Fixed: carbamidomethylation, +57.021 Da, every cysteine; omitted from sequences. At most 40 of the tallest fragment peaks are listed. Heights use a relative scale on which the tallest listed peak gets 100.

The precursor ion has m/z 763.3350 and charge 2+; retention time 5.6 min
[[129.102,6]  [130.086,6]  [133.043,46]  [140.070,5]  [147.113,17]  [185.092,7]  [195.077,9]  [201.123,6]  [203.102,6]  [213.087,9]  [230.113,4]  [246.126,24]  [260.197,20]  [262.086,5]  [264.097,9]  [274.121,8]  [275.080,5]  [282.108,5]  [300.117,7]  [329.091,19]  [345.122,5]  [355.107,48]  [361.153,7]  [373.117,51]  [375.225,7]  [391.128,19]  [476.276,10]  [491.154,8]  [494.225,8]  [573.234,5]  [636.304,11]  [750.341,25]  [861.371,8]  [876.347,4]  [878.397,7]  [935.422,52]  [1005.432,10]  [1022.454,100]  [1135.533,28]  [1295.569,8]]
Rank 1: ETCLSGQNCTDIK
Estimated probability: 99%
Elemental formula: C59H100N18O25S2; Explained intensity: 80%; Measured neutral mass: 1524.655 Da; Order not fixed by the main ion series: E1-T2
Matched peaks:
y1 147.113
y2 260.197
y3 375.225
y4 476.276
y5 636.304
y6 750.341
y7 878.397
y8 935.422
y9 1022.454
y10 1135.533
y11 1295.569
b3 391.128
y1-18 129.102
y1-17 130.086
y7-17 861.371
y9-17 1005.432
b2-18 213.087
b3-18 373.117
b5-18 573.234
a2 203.102
internal-LS 201.123
internal-CL-28 246.126
internal-TC 262.086
internal-CL 274.121
internal-NC 275.080
internal-CLS 361.153
internal-NCTD 491.154
imm C(cam) 133.043

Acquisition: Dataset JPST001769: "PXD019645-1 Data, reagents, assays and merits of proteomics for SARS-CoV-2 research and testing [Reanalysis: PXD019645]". Cleavage enzyme: trypsin. Instrument: Orbitrap Fusion Lumos.